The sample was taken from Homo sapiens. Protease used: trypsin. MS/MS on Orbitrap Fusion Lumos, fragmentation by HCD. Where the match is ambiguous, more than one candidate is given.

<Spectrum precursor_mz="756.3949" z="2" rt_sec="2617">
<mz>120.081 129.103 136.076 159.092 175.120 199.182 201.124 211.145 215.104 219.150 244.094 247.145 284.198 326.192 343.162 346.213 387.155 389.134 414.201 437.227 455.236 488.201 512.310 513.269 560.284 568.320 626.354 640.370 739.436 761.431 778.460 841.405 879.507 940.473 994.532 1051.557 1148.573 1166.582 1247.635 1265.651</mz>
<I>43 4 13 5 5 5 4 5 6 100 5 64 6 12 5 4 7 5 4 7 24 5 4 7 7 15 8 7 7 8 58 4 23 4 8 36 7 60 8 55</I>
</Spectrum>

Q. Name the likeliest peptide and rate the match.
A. FVVDGDTPLIENGK(+8), probability 99%

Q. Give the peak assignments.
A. {"120.081": "immonium F", "211.145": "int(PL)", "215.104": "int(VD)", "219.150": "a2", "244.094": "int(EN)", "247.145": "b2", "326.192": "y3", "346.213": "b3", "387.155": "int(VDGD)", "389.134": "int(DGDT)", "414.201": "int(IENG)", "437.227": "y4-18", "455.236": "y4", "568.320": "y5", "761.431": "y7-17", "778.460": "y7", "879.507": "y8", "994.532": "y9", "1051.557": "y10", "1148.573": "y11-18", "1166.582": "y11", "1247.635": "y12-18", "1265.651": "y12"}

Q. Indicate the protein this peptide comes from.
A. Unconventional myosin-Id (MYO1D, O94832), residues 282 to 295.

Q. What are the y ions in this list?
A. y3, y4, y5, y7, y8, y9, y10, y11 and y12.

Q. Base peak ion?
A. Identity of m/z 219.150: a2 - the first 2 residues (FV), charge 1+, minus CO.

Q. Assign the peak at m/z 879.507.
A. The peak at m/z 879.507 belongs to y8, i.e. the last 8 residues (TPLIENGK), charge 1+.